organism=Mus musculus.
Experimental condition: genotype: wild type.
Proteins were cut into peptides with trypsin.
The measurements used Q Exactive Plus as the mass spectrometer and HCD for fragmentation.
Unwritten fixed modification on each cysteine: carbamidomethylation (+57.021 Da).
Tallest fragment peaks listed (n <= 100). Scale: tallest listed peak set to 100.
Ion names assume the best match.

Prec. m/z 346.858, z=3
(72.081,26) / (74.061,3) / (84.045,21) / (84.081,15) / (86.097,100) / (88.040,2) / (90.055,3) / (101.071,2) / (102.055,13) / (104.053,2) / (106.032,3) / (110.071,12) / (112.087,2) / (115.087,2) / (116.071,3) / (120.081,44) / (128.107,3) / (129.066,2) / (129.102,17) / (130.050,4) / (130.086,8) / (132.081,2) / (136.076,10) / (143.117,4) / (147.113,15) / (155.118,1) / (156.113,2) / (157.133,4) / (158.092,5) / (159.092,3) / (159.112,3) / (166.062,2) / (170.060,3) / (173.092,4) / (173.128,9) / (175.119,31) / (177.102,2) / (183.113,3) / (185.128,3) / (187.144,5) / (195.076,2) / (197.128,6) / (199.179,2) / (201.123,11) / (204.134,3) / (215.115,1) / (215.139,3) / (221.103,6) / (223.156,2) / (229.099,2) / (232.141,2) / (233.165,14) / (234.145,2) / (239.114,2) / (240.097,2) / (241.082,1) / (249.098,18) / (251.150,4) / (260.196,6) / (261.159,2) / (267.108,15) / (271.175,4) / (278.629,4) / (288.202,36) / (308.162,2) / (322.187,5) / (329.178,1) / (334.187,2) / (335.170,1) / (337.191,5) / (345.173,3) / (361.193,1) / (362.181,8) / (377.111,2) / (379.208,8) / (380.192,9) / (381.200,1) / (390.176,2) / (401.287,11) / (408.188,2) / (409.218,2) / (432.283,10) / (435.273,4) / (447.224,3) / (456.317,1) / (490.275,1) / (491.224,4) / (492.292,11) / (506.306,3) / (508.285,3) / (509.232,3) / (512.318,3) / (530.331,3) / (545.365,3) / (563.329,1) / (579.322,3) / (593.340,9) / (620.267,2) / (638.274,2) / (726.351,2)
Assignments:
m/z 84.045: imm(E-H2O)
m/z 86.097: imm(L/I)
m/z 102.055: a1
m/z 110.071: imm(H)
m/z 112.087: imm(R-NH3)
m/z 158.092: y1-NH3
m/z 175.119: y1
m/z 223.156: internal-HI-CO
m/z 239.114: a2
m/z 249.098: b2-H2O
m/z 251.150: internal-HI
m/z 267.108: b2
m/z 271.175: y2-NH3
m/z 288.202: y2
m/z 362.181: b3-H2O
m/z 380.192: b3
m/z 401.287: y3
m/z 491.224: b4-H2O
m/z 509.232: b4
m/z 512.318: y4-H2O
m/z 530.331: y4
m/z 620.267: b5-H2O
m/z 638.274: b5
Proposed sequence: EHIEELLR, probability 99%
Modified residues: none | Formula: C45H75N13O15 | Cleavages seen: 6 of 7 | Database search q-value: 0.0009 | Observed mass: 1037.552 Da | Residues whose order the peaks leave open: E1-H2